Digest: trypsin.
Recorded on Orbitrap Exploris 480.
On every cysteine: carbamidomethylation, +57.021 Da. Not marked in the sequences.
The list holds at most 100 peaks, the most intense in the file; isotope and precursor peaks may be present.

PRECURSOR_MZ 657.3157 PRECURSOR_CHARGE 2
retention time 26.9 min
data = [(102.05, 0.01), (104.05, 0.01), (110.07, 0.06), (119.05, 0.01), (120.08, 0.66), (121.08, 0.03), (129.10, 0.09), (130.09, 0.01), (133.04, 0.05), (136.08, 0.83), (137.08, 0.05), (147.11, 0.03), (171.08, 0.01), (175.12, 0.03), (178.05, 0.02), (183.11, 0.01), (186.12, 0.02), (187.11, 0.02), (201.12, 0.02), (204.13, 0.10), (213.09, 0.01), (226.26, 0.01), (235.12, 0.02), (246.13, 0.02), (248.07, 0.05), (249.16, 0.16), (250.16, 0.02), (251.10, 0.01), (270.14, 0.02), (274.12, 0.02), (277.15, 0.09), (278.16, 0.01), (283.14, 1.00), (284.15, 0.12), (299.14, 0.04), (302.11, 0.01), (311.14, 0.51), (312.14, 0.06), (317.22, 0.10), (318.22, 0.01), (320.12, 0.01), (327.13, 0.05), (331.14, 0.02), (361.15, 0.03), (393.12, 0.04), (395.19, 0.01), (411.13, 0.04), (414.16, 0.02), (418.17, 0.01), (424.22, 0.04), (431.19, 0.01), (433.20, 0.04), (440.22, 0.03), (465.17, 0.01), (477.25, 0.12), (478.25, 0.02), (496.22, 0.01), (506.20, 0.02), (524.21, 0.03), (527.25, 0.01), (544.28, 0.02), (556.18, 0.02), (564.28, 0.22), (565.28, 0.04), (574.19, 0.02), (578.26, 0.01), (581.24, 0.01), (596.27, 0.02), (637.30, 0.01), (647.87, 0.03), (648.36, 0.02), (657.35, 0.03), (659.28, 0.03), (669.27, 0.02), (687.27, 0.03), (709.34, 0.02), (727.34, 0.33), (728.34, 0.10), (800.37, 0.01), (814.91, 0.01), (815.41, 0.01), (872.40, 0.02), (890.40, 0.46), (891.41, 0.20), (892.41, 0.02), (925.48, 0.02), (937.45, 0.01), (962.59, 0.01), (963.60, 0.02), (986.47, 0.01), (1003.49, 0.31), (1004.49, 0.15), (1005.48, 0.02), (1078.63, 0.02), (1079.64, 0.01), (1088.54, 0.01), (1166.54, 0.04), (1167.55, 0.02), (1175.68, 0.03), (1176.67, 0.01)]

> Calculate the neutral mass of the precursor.
The calculation (m/z − 1.00728) × 2 returns 1312.617 Da.

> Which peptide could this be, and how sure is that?
FYIYYSCLGK, probability 99%

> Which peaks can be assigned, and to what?
120.08 = imm. F, 121.08 = imm. F 13C, 129.10 = y1-H2O, 130.09 = y1-NH3, 133.04 = imm. C(cam), 136.08 = imm. Y, 137.08 = imm. Y 13C, 147.11 = y1, 186.12 = y2-H2O, 187.11 = y2-NH3, 204.13 = y2, 246.13 = CL-CO internal, 248.07 = SC internal, 249.16 = YI-CO internal, 250.16 = YI-CO internal 13C, 251.10 = YS internal, 274.12 = CL internal, 277.15 = YI internal, 278.16 = YI internal 13C, 283.14 = a2, 284.15 = a2 13C, 299.14 = YY-CO internal, 311.14 = b2, 312.14 = b2 13C, 317.22 = y3, 318.22 = y3 13C, 327.13 = YY internal, 331.14 = CLG internal, 361.15 = SCL internal, 393.12 = YSC-H2O internal, 411.13 = YSC internal, 414.16 = YYS internal, 424.22 = b3, 440.22 = YIY internal, 477.25 = y4, 478.25 = y4 13C, 524.21 = YSCL internal, 527.25 = IYYS internal, 564.28 = y5, 565.28 = y5 13C, 574.19 = YYSC internal, 709.34 = y6-H2O, 727.34 = y6, 728.34 = y6 13C, 872.40 = y7-H2O, 890.40 = y7, 891.41 = y7 13C, 892.41 = y7 13C2, 1003.49 = y8, 1004.49 = y8 13C, 1166.54 = y9, 1167.55 = y9 13C

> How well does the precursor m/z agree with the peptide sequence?
The deviation from the calculated m/z of 657.3154 is +0.5 ppm.